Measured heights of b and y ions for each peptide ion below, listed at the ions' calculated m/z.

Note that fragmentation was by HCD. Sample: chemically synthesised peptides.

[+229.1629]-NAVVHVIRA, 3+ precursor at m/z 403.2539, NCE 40
    694.436 / 5 "y6"
    613.387 / 12 "b4"
    595.367 / 17 "y5"
    514.319 / 48 "b3"
    458.309 / 32 "y4"
    415.250 / 100 "b2"
    375.727 / 1 "b5^2+"
    359.240 / 15 "y3"
    344.213 / 42 "b1"
    298.187 / 9 "y5^2+"
    246.156 / 4 "y2"

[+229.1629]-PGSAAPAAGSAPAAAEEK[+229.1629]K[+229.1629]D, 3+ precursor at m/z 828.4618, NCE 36
    1631.901 / 3 "y12"
    1487.847 / 4 "y10"
    1416.810 / 38 "y9"
    1319.757 / 7 "y8"
    1248.720 / 9 "y7"
    1177.683 / 14 "y6"
    1164.621 / 39 "b12"
    1106.646 / 11 "y5"
    1067.568 / 30 "b11"
    1050.571 / 4 "y18^2+"
    1007.055 / 4 "y17^2+"
    997.041 / 3 "b18^2+"
    996.531 / 18 "b10"
    977.603 / 9 "y4"
    971.536 / 10 "y16^2+"
    936.017 / 36 "y15^2+"
    909.499 / 9 "b9"
    887.491 / 3 "y14^2+"
    852.478 / 25 "b8"
    851.972 / 8 "y13^2+"
    848.561 / 10 "y3"
    816.454 / 12 "y12^2+"
    787.943 / 7 "y11^2+"
    781.441 / 24 "b7"
    744.427 / 13 "y10^2+"
    708.909 / 85 "y9^2+"
    660.382 / 2 "y8^2+"
    624.864 / 13 "y7^2+"
    613.351 / 100 "b5"
    589.345 / 10 "y6^2+"
    553.827 / 4 "y5^2+"
    542.314 / 43 "b4"
    491.303 / 12 "y2"
    489.305 / 13 "y4^2+"
    471.276 / 16 "b3"
    424.784 / 14 "y3^2+"
    384.244 / 8 "b2"

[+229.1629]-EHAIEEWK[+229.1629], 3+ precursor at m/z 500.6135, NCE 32
    938.478 / 12 "b6"
    933.524 / 6 "y5"
    820.440 / 59 "y4"
    809.435 / 10 "b5"
    691.398 / 47 "y3"
    680.393 / 18 "b4"
    567.309 / 100 "b3"
    562.355 / 73 "y2"
    496.272 / 58 "b2"
    469.743 / 20 "b6^2+"
    405.221 / 41 "b5^2+"
    376.276 / 70 "y1"
    359.213 / 10 "b1"
    340.700 / 23 "b4^2+"
    284.158 / 69 "b3^2+"
    281.681 / 7 "y2^2+"
    248.639 / 52 "b2^2+"

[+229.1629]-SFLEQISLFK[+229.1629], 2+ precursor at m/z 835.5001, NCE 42
    1353.798 / 2 "y9"
    1294.724 / 3 "b9"
    1206.729 / 4 "y8"
    1147.656 / 5 "b8"
    1093.646 / 10 "y7"
    1034.572 / 26 "b7"
    964.603 / 12 "y6"
    947.540 / 30 "b6"
    836.544 / 20 "y5"
    834.456 / 89 "b5"
    723.460 / 76 "y4"
    706.397 / 87 "b4"
    636.428 / 26 "y3"
    577.355 / 62 "b3"
    523.344 / 70 "y2"
    464.271 / 100 "b2"
    376.276 / 82 "y1"
    317.202 / 98 "b1"

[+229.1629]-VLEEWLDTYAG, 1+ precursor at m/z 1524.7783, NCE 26
    1449.746 / 62 "b10"
    1378.709 / 54 "b9"
    1215.646 / 58 "b8"
    1114.598 / 100 "b7"
    999.571 / 60 "b6"
    886.487 / 46 "b5"
    825.378 / 2 "y7"
    700.408 / 38 "b4"
    571.365 / 16 "b3"
    442.323 / 7 "b2"
    329.239 / 7 "b1"

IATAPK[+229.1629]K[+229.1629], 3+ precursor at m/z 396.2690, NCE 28
    537.358 / 42 "y6^2+"
    501.839 / 100 "y5^2+"
    451.315 / 20 "y4^2+"
    415.797 / 82 "y3^2+"
    376.276 / 5 "y1"
    286.176 / 4 "b3"
    185.128 / 11 "b2"

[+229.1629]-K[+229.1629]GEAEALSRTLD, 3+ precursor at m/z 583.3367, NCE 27
    975.511 / 23 "y9"
    904.473 / 18 "y8"
    775.431 / 38 "y7"
    704.394 / 21 "y6"
    622.866 / 31 "b8^2+"
    591.310 / 18 "y5"
    579.350 / 80 "b7^2+"
    522.808 / 41 "b6^2+"
    487.290 / 90 "b5^2+"
    422.768 / 28 "b4^2+"
    387.250 / 100 "b3^2+"
    322.728 / 8 "b2^2+"
    294.218 / 18 "b1^2+"
    247.129 / 18 "y2"

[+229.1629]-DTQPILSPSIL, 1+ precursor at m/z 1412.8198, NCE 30
    1281.725 / 18 "b10"
    1168.641 / 11 "b9"
    1081.609 / 1 "b8"
    984.556 / 100 "b7"
    897.524 / 85 "b6"
    839.524 / 15 "y8"
    784.440 / 67 "b5"
    671.356 / 14 "b4"
    629.387 / 1 "y6"
    574.303 / 69 "b3"
    516.303 / 5 "y5"
    446.245 / 9 "b2"
    429.271 / 10 "y4"
    345.197 / 11 "b1"

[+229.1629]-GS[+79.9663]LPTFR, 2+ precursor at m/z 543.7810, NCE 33
    765.375 / 5 "b5"
    633.372 / 47 "y5"
    567.274 / 8 "b3"
    520.288 / 88 "y4"
    454.190 / 31 "b2"
    423.235 / 5 "y3"
    322.187 / 17 "y2"
    287.192 / 18 "b1"
    175.119 / 100 "y1"

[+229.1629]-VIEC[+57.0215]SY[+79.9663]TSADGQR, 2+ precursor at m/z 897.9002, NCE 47
    818.428 / 6 "b5"
    734.343 / 2 "y7"
    731.396 / 8 "b4"
    633.295 / 3 "y6"
    571.365 / 18 "b3"
    546.263 / 4 "y5"
    475.226 / 5 "y4"
    442.323 / 22 "b2"
    360.199 / 100 "y3"
    329.239 / 67 "b1"
    303.178 / 5 "y2"
    175.119 / 56 "y1"

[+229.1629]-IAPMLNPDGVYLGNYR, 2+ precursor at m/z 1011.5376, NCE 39
    1679.821 / 6 "y15"
    1608.784 / 15 "y14"
    1511.731 / 2 "y13"
    1380.691 / 5 "y12"
    1267.607 / 8 "y11"
    1237.681 / 2 "b10"
    1153.564 / 21 "y10"
    1138.613 / 3 "b9"
    1081.591 / 6 "b8"
    1056.511 / 2 "y9"
    941.484 / 84 "y8"
    884.462 / 3 "y7"
    869.512 / 20 "b6"
    785.394 / 6 "y6"
    755.469 / 13 "b5"
    642.385 / 21 "b4"
    622.331 / 6 "y5"
    511.344 / 6 "b3"
    509.247 / 9 "y4"
    452.225 / 2 "y3"
    414.291 / 83 "b2"
    343.254 / 100 "b1"
    338.182 / 6 "y2"
    175.119 / 16 "y1"

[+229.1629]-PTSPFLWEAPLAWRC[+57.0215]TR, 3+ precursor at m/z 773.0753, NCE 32
    1258.667 / 7 "b9"
    1187.630 / 19 "b8"
    1072.053 / 12 "b16^2+"
    1059.552 / 15 "y8"
    1058.587 / 14 "b7"
    996.001 / 5 "y16^2+"
    945.478 / 12 "y15^2+"
    901.962 / 20 "y14^2+"
    872.508 / 55 "b6"
    759.424 / 42 "b5"
    723.359 / 9 "y11^2+"
    630.319 / 8 "y10^2+"
    565.798 / 100 "y9^2+"
    530.279 / 21 "y8^2+"
    515.303 / 21 "b3"
    436.197 / 5 "y3"
    428.271 / 8 "b2"
    276.167 / 5 "y2"
    175.119 / 23 "y1"

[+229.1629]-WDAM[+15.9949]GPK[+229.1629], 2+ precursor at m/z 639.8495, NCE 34
    863.449 / 13 "y6"
    806.370 / 6 "b5"
    749.349 / 4 "b4"
    748.422 / 25 "y5"
    677.385 / 9 "y4"
    602.314 / 30 "b3"
    531.276 / 100 "b2"
    530.350 / 46 "y3"
    473.328 / 32 "y2"
    416.250 / 38 "b1"
    376.276 / 12 "y1"